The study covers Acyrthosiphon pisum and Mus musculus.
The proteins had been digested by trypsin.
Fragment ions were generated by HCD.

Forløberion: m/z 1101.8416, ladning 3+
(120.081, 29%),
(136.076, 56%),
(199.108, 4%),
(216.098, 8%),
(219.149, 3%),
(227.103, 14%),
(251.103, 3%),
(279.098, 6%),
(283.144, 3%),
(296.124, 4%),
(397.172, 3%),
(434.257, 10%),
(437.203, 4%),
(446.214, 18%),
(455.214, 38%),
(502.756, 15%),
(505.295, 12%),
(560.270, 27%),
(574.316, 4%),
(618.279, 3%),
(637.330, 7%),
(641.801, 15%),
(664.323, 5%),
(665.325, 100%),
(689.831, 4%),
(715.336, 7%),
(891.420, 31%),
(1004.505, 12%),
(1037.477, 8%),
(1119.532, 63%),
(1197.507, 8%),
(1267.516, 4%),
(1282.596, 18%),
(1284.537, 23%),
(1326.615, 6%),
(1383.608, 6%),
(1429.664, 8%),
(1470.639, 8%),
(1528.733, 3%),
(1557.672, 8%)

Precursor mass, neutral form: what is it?
The calculation (m/z − 1.00728) × 3 returns 3302.503 Da.

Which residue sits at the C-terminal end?
It is tyrosine (Y).

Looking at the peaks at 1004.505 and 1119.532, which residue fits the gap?
Observed 115.027, residue mass 115.027, matched to aspartate (D).

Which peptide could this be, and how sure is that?
[+304.2071]-EAC[+57.0215]PELDYFVAFSSVSC[+57.0215]GRGNAGQTNY
Probability: 99%

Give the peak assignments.
120.081 [imm F], 136.076 [imm Y], 199.108 [internal PE-CO], 216.098 [internal TN], 227.103 [internal PE], 279.098 [y2-NH3], 296.124 [y2], 397.172 [y3], 434.257 [b1], 455.214 [internal PELD], 505.295 [b2], 618.279 [internal PELDY], 637.330 [a3], 665.325 [b3], 891.420 [b5], 1004.505 [b6], 1037.477 [y10], 1119.532 [b7], 1197.507 [y11], 1267.516 [y12-NH3], 1282.596 [b8], 1284.537 [y12], 1383.608 [y13], 1429.664 [b9], 1470.639 [y14], 1528.733 [b10], 1557.672 [y15]